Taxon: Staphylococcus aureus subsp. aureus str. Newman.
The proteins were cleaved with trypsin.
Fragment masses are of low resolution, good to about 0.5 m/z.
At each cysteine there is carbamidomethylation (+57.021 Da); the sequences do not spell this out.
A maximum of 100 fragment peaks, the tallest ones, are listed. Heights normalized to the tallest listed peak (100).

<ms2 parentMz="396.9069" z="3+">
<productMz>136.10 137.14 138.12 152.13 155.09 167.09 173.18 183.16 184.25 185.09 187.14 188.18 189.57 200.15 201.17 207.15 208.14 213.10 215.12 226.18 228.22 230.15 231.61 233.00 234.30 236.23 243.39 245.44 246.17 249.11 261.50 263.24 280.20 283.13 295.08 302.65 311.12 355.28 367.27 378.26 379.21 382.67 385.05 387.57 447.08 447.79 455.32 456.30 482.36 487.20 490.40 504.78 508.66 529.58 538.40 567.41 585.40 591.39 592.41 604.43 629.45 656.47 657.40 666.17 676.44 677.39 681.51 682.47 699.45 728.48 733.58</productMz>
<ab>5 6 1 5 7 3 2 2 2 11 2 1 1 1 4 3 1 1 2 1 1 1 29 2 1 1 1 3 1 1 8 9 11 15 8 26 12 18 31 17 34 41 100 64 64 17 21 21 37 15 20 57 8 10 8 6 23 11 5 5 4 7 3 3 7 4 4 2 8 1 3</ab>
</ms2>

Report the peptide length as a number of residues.
It contains 10 residues.

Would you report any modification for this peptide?
Yes, it bears a heavy SILAC label on R2 and a heavy SILAC label on K10.

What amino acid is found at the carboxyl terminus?
K, lysine.

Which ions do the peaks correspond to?
- y1, 155.09
- y3, 355.28
- y4, 456.30
- y5, 585.40
- y6, 699.45
- y8(2+), 455.32
- y9(2+), 538.40
- b2, 280.20
- b4, 490.40
- b5, 604.43
- b5(2+), 302.65
- b6, 733.58
- b6(2+), 367.27
- y1-H2O, 137.14
- y9-H2O(2+), 529.58
- b2-NH3, 263.24

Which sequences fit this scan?
1. IR[+10.0083]PINETTVK[+8.0142] (almost certain, 99%)

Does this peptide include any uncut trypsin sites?
No missed sites.